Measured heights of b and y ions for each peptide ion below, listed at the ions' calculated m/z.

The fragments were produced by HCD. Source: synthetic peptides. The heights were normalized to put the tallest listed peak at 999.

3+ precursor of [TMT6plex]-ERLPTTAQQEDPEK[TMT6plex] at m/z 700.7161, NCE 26
301.689   60 (y3++)
359.213   20 (b1)
376.276   50 (y1)
499.795   20 (b7++)
505.318   10 (y2)
563.825   90 (b8++)
602.371   539 (y3)
627.854   110 (b9++)
692.375   170 (b10++)
717.398   90 (y4)
749.889   999 (b11++)
846.441   50 (y5)
862.936   40 (b13++)
974.499   30 (y6)
998.583   20 (b7)
1126.642   20 (b8)
1498.770   10 (b11)

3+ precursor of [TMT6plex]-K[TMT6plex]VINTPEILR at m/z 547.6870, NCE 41
175.119   999 (y1)
288.203   100 (y2)
294.218   460 (b1++)
314.195   40 (y5++)
343.752   440 (b2++)
400.294   290 (b3++)
401.287   350 (y3)
457.315   559 (b4++)
507.839   809 (b5++)
530.330   90 (y4)
556.366   20 (b6++)
587.428   140 (b1)
620.887   689 (b7++)
627.382   360 (y5)
677.429   60 (b8++)
686.497   70 (b2)
728.430   110 (y6)
733.971   60 (b9++)
799.581   30 (b3)
842.473   230 (y7)
913.624   60 (b4)
955.557   160 (y8)
1014.671   60 (b5)
1054.625   140 (y9)
1240.767   30 (b7)

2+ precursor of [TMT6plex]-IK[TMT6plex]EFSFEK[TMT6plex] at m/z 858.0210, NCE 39
343.254   390 (b1)
376.276   999 (y1)
505.318   320 (y2)
532.331   30 (b5++)
652.387   200 (y3)
670.387   60 (b7++)
686.897   280 (y7++)
700.512   400 (b2)
739.419   310 (y4)
829.555   490 (b3)
886.487   290 (y5)
976.623   240 (b4)
1015.530   240 (y6)
1063.655   200 (b5)
1210.724   90 (b6)
1339.766   160 (b7)
1372.788   140 (y7)

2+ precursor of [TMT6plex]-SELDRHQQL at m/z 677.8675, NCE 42
132.102   96 (y1)
260.160   115 (y2)
317.202   211 (b1)
415.732   461 (b5++)
446.245   480 (b2)
484.262   442 (b6++)
525.278   346 (y4)
548.291   211 (b7++)
559.329   250 (b3)
612.320   307 (b8++)
674.356   999 (b4)
681.379   577 (y5)
796.406   211 (y6)
909.490   230 (y7)

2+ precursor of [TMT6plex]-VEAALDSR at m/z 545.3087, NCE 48
175.119   220 (y1)
262.151   999 (y2)
329.239   110 (b1)
377.178   70 (y3)
458.281   210 (b2)
529.318   200 (b3)
600.355   130 (b4)
713.440   10 (b5)
828.466   20 (b6)

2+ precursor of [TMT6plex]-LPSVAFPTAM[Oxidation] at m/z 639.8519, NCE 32
166.053   250 (y1)
237.090   250 (y2)
338.138   40 (y3)
343.254   190 (b1)
435.191   480 (y4)
527.339   50 (b3)
582.259   60 (y5)
626.407   220 (b4)
697.445   859 (b5)
844.513   999 (b6)
941.566   10 (b7)
1042.613   110 (b8)
1113.651   60 (b9)

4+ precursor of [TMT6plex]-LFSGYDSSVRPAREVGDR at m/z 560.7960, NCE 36
175.119   519 (y1)
343.254   180 (b1)
347.167   30 (y3)
385.551   20 (y10+++)
414.562   10 (y11+++)
443.573   999 (y12+++)
446.236   80 (y4)
450.238   120 (y8++)
481.915   30 (y13+++)
490.323   130 (b2)
555.969   50 (b13+++)
575.278   60 (y5)
577.355   110 (b3)
584.287   30 (y16+++)
598.983   20 (b14+++)
633.310   180 (y17+++)
634.376   430 (b4)
664.855   20 (y12++)
671.354   80 (b10++)
689.355   250 (b17+++)
797.440   80 (b5)
912.466   380 (b6)
949.461   40 (y17++)

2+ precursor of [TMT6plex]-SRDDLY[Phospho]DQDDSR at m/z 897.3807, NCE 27
175.119   60 (y1)
262.151   999 (y2)
377.178   270 (y3)
473.303   60 (b2)
492.205   30 (y4)
587.753   10 (b7++)
588.330   220 (b3)
620.263   360 (y5)
703.357   200 (b4)
735.290   30 (y6)
810.325   30 (b11++)
816.441   20 (b5)
1091.404   100 (y8)
1174.498   180 (b7)
1206.431   110 (y9)
1417.583   80 (b9)
1532.610   220 (b10)

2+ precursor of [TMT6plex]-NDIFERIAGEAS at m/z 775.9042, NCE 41
344.213   210 (b1)
459.240   999 (b2)
572.324   310 (b3)
703.373   170 (y7)
719.393   200 (b4)
832.416   60 (y8)
848.435   390 (b5)
979.484   90 (y9)
1092.568   130 (y10)
1207.595   20 (y11)

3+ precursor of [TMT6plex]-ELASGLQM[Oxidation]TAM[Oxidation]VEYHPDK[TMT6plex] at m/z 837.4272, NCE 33
294.681   24 (y3++)
359.213   82 (b1)
363.211   118 (y4++)
376.276   259 (y1)
444.742   24 (y5++)
472.297   59 (b2)
491.303   71 (y2)
509.264   35 (y6++)
543.334   82 (b3)
558.798   35 (y7++)
588.355   999 (y3)
630.366   47 (b4)
632.316   12 (y8++)
667.834   12 (y9++)
687.387   129 (b5)
718.358   24 (y10++)
725.414   153 (y4)
800.472   165 (b6)
888.478   94 (y5)
928.530   141 (b7)
1017.520   71 (y6)
1075.566   24 (b8)
1116.589   35 (y7)
1176.613   24 (b9)
1247.650   24 (b10)

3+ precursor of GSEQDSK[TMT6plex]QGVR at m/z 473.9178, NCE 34
145.061   140 (b2)
175.119   350 (y1)
331.209   220 (y3)
408.766   120 (y5++)
452.282   450 (y6++)
459.267   190 (y4)
509.796   879 (y7++)
573.825   999 (y8++)
638.346   490 (y9++)

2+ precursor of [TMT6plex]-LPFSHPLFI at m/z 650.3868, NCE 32
279.170   300 (y2)
343.254   270 (b1)
406.237   999 (b5++)
440.307   10 (b2)
454.763   320 (b6++)
489.307   370 (y4)
511.305   999 (b7++)
584.839   480 (b8++)
587.375   70 (b3)
626.366   10 (y5)
674.407   460 (b4)
811.466   859 (b5)
957.519   50 (y8)
1021.603   10 (b7)

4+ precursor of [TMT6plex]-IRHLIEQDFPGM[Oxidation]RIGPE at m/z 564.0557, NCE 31
245.113   48 (y2)
302.135   24 (y3)
373.899   12 (b7+++)
375.253   12 (b4++)
412.242   72 (b8+++)
431.795   36 (b5++)
436.718   277 (y8++)
496.316   60 (b6++)
560.345   72 (b7++)
571.320   24 (y5)
613.668   36 (b13+++)
617.859   999 (b8++)
651.363   12 (b14+++)
670.370   48 (b15+++)
691.393   193 (b9++)
718.355   24 (y6)
775.377   72 (y7)
872.429   144 (y8)